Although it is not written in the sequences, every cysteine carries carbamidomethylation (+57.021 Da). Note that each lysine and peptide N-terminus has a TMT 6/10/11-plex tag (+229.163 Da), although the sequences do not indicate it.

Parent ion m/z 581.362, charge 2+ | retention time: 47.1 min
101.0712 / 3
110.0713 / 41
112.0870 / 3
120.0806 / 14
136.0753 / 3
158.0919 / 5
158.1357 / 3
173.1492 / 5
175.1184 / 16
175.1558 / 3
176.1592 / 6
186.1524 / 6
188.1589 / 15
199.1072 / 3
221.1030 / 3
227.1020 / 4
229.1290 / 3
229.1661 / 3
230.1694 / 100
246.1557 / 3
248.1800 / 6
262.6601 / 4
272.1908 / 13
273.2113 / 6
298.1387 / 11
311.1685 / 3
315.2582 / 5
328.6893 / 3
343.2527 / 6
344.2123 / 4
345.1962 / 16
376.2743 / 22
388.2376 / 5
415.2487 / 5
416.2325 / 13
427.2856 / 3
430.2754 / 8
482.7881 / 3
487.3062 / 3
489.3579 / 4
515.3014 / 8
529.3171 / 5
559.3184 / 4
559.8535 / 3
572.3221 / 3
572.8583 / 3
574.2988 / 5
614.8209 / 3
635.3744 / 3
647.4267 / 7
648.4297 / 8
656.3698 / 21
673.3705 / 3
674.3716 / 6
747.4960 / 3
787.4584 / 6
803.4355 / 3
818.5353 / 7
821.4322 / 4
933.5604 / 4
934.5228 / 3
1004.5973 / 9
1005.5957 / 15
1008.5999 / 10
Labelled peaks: 230.1694: tag ion; 345.1962: b1; 376.2743: y1; 388.2376: a2; 416.2325: b2; 487.3062: a3; 489.3579: y2; 515.3014: b3; 572.3221: b4; 647.4267: y4; 673.3705: b5
Best candidate: DAVGTLK
Confidence in the match: near certain
Molecular formula: C46[13C]8H94N10[15N]2O15 | Theoretical neutral mass: 1160.7171 Da | Matched intensity: 35% | Protein match: Lysine-specific demethylase 3B (Kdm3b, Q6ZPY7) | Position in protein: 1747-1753 | Observed mass: 1160.709 Da

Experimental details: The sample under study is from Mus musculus. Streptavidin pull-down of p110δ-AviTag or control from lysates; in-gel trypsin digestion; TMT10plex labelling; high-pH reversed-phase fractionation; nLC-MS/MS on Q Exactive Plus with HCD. Sample conditions: material: CD4+ T cell blasts; extract: streptavidin affinity purification; mixed: p110δ-AviTag vs control pull-down, unstimulated vs TCR-stimulated. enzyme=trypsin. Spectra from Q Exactive Plus, fragmentation method HCD.